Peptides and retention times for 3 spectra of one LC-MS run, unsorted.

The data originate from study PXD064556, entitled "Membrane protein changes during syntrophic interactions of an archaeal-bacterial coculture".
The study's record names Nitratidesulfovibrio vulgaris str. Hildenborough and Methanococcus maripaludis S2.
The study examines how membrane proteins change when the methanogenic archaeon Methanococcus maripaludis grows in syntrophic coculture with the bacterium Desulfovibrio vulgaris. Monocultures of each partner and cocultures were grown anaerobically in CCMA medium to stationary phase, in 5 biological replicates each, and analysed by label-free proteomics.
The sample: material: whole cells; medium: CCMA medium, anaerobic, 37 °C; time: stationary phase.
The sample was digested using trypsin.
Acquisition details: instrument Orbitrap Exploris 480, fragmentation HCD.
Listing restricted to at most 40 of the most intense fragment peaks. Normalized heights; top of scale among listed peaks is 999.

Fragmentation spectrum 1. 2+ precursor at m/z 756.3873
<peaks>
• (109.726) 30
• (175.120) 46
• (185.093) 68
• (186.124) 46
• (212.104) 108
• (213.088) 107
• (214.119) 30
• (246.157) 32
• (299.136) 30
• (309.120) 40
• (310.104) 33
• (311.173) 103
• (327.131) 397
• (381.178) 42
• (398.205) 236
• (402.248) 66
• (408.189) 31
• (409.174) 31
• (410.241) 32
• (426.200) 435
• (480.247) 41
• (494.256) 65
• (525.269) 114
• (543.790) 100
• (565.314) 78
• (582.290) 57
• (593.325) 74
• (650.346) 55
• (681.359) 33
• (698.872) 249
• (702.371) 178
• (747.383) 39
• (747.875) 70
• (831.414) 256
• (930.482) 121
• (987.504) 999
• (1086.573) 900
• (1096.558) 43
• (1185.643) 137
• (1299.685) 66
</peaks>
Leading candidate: DPNVVGVEHYGVAR - 99%
What each peak is: {"175.120": "y(1)", "185.093": "a(2)", "186.124": "NV-CO internal", "212.104": "PN internal", "213.088": "b(2)", "214.119": "NV internal", "246.157": "y(2)", "299.136": "a(3)", "309.120": "b(3)-H2O", "310.104": "b(3)-NH3", "311.173": "PNV internal", "327.131": "b(3)", "398.205": "a(4)", "402.248": "y(4)", "408.189": "b(4)-H2O", "409.174": "b(4)-NH3", "410.241": "PNVV internal", "426.200": "b(4)", "494.256": "y(9)(2+)", "525.269": "b(5)", "543.790": "y(10)(2+)", "565.314": "y(5)", "582.290": "b(6)", "593.325": "y(11)(2+)", "650.346": "y(12)(2+)", "681.359": "b(7)", "698.872": "y(13)(2+)", "702.371": "y(6)", "747.383": "prec-H2O(2+)", "747.875": "prec-NH3(2+)", "831.414": "y(7)", "930.482": "y(8)", "987.504": "y(9)", "1086.573": "y(10)", "1185.643": "y(11)", "1299.685": "y(12)"}
Elution time: 26.1 minutes

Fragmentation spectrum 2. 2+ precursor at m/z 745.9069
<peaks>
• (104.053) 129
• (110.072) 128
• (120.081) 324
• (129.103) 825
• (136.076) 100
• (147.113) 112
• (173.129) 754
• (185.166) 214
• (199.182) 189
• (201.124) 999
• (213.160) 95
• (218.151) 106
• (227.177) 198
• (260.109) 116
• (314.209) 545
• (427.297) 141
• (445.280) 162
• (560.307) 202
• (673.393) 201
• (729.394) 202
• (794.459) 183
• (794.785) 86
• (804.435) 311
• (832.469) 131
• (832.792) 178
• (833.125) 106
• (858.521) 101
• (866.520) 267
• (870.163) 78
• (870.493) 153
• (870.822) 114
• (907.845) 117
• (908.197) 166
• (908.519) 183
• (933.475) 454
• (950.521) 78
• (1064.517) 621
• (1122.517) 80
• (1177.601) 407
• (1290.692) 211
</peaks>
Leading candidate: TVILMEMIN(+0.98)NIAK - 95%
What each peak is: {"104.053": "M immonium", "129.103": "y(1)-H2O", "147.113": "y(1)", "173.129": "a(2)", "185.166": "VI-CO internal", "199.182": "IL-CO internal", "201.124": "b(2)", "213.160": "VI internal", "218.151": "y(2)", "227.177": "IL internal", "314.209": "b(3)", "427.297": "b(4)", "445.280": "y(4)", "560.307": "y(5)", "673.393": "y(6)", "804.435": "y(7)", "933.475": "y(8)", "1064.517": "y(9)", "1177.601": "y(10)", "1290.692": "y(11)"}
Elution time: 49.6 minutes

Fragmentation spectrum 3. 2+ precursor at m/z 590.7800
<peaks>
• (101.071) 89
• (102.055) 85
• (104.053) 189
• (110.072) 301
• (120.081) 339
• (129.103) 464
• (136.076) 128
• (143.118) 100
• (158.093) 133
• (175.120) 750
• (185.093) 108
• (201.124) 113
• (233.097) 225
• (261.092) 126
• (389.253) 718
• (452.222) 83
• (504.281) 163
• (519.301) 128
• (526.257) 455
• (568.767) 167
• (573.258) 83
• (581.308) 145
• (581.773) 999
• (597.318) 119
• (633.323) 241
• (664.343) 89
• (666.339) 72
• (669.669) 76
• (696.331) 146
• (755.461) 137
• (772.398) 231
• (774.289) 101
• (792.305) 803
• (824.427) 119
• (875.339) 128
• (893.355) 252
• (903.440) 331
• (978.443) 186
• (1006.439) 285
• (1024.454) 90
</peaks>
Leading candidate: EMMREDTLR - 99%
What each peak is: {"102.055": "a(1)", "104.053": "M immonium", "158.093": "y(1)-NH3", "175.120": "y(1)", "233.097": "a(2)", "261.092": "b(2)", "389.253": "y(3)", "452.222": "y(7)-NH3(2+)", "504.281": "y(4)", "526.257": "y(8)(2+)", "581.773": "prec-H2O(2+)", "633.323": "y(5)", "772.398": "y(6)-NH3", "774.289": "b(6)-H2O", "792.305": "b(6)", "875.339": "b(7)-H2O", "893.355": "b(7)", "903.440": "y(7)-NH3", "978.443": "a(8)", "1006.439": "b(8)"}
Elution time: 21.8 minutes